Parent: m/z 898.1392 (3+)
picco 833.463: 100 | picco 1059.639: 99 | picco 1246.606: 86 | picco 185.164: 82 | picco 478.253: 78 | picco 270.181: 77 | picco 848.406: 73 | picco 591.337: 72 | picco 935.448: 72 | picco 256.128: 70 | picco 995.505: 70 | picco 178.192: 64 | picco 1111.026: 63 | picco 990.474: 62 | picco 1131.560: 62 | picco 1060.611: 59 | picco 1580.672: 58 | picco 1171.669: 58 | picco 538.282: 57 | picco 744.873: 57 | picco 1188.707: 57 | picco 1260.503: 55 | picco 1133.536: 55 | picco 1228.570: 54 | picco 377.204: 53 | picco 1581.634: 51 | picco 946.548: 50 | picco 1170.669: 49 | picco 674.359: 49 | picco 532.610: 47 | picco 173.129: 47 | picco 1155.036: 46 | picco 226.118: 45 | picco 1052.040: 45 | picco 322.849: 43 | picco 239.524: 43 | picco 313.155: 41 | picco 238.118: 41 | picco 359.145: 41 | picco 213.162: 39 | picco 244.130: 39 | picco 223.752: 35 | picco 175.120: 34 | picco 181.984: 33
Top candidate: VIGMHYFSPVDKMQLLEIITTEK
Match confidence: confident, 99%
PTMs: none
Theoretical neutral mass: 2691.4016 Da
Matched intensity: 43%
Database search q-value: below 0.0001
Protein match: Trifunctional enzyme subunit alpha, mitochondrial (HADHA, P40939)
Residues: 494-516
Organism: Homo sapiens
Measured neutral mass: 2691.396 Da
Stretches of unproven order: V1-I2, M4-H5, Y6-S8, P9-V10, K12-Q14, E17-I18, T21-K23
Fragment matches:
377.204,y3
478.253,y4
591.337,y5
833.463,y7
946.548,y8
1059.639,y9
213.162,b2
270.181,b3
538.282,b5
935.448,b8
1131.560,b10
1246.606,b11
1170.669,y10-NH3
185.164,a2
244.130,int DK
1171.669,y10-NH3 13C

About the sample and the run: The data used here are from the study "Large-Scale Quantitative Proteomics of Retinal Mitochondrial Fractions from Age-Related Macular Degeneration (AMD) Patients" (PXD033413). Species sampled: Homo sapiens. For digestion, trypsin was used. Mass spectrometer: Orbitrap Fusion Lumos.